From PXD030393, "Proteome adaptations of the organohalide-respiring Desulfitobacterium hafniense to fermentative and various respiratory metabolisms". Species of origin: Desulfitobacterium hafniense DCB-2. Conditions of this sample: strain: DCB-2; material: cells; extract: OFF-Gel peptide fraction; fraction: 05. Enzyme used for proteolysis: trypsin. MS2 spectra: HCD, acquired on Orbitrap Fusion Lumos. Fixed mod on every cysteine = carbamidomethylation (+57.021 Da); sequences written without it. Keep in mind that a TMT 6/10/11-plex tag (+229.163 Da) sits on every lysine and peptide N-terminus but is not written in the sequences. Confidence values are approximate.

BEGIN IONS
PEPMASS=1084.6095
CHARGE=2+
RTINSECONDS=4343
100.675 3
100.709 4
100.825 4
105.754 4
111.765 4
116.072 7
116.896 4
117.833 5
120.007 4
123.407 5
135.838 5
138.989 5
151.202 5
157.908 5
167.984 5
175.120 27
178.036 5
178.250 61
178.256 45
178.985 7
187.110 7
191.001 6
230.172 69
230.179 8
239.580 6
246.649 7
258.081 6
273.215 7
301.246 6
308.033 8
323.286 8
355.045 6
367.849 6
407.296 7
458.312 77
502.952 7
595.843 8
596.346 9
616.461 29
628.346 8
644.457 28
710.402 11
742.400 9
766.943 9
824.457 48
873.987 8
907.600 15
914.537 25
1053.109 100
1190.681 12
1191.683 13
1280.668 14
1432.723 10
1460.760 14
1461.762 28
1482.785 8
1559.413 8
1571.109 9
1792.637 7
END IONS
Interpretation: GKPM[Oxidation]HNDVELDVLAR (probable)
Calculated mass: 2167.1825 Da
Share of listed intensity explained: 36%
Backbone bonds with an ion: 6 of 14
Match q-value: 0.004
Stretches of unproven order: G1-K2, P3-M4, H5-D7, V8-E9, L10-D11, V12-A14
Fragment matches: 175.120 = y1, 458.312 = y4, 914.537 = y8, 1280.668 = y11, 644.457 = b2, 1482.785 = b9, 1460.760 = y13-CH4SO, 1190.681 = b7-CH4SO, 616.461 = a2, 230.172 = intact tag, 1191.683 = b7-CH4SO 13C